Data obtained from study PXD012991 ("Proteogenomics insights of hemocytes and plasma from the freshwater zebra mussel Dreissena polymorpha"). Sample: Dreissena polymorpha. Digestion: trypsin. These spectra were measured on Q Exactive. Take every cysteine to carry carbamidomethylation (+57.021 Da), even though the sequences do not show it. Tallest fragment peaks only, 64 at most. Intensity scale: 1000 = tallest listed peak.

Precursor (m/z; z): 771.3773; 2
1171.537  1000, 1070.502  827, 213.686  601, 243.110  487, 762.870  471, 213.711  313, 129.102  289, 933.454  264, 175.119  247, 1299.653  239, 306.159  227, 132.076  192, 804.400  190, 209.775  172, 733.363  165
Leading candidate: NQKTHEAQVAEMR
Confidence: 99%
Modifications: none
Chemical formula: C62H104N22O22S
Monoisotopic mass: 1540.7416 Da
Precursor error: -1.0 ppm
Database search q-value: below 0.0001
Measured neutral mass: 1540.740 Da
Order taken from the database: N1-Q2, Q8-E11
Ion assignments:
175.12	y1
243.11	b2
306.16	y2
733.36	y6
762.87	parent-NH3++
804.40	y7
933.45	y8
1070.50	y9
1171.54	y10
1299.65	y11